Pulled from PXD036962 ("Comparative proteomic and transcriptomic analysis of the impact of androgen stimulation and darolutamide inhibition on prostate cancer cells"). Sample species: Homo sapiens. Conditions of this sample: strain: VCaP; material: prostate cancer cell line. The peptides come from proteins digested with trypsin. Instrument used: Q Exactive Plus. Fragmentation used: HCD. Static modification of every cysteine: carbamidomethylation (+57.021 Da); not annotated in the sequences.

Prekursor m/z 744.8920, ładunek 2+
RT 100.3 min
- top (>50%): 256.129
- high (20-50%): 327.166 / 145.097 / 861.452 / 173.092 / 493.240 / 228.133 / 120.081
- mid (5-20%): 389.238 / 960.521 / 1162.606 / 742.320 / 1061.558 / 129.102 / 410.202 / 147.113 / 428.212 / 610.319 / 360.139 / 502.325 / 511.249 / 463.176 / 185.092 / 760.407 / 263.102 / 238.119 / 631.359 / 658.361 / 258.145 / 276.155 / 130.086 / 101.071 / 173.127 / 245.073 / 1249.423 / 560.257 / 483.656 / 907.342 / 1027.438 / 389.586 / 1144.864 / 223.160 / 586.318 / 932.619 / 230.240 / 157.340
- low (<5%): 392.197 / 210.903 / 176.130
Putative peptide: [Formyl]-NLATTVTEEILEK (90%)
Monoisotopic mass: 1487.7719 Da; Bond coverage: 11 of 12; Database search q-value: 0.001; Protein match: Heterogeneous nuclear ribonucleoprotein R (HNRNPR, O43390); Protein positions: 347-359; Protein's organism: Homo sapiens; Neutral mass: 1487.769 Da; Order not fixed by the main ion series: N1-L2
Interpreted peaks: y(1)-H2O = 129.102 | y(1)-NH3 = 130.086 | int AT-CO = 145.097 | y(1) = 147.113 | int AT = 173.092 | a(2) = 228.133 | b(2)-H2O = 238.119 | b(2) = 256.129 | y(2)-H2O = 258.145 | y(2) = 276.155 | b(3) = 327.166 | int TEE = 360.139 | y(3) = 389.238 | b(4)-H2O = 410.202 | b(4) = 428.212 | y(4) = 502.325 | b(5)-H2O = 511.249 | b(6)-H2O = 610.319 | y(5) = 631.359 | y(6) = 760.407 | y(7) = 861.452 | y(8) = 960.521 | y(9) = 1061.558 | y(10) = 1162.606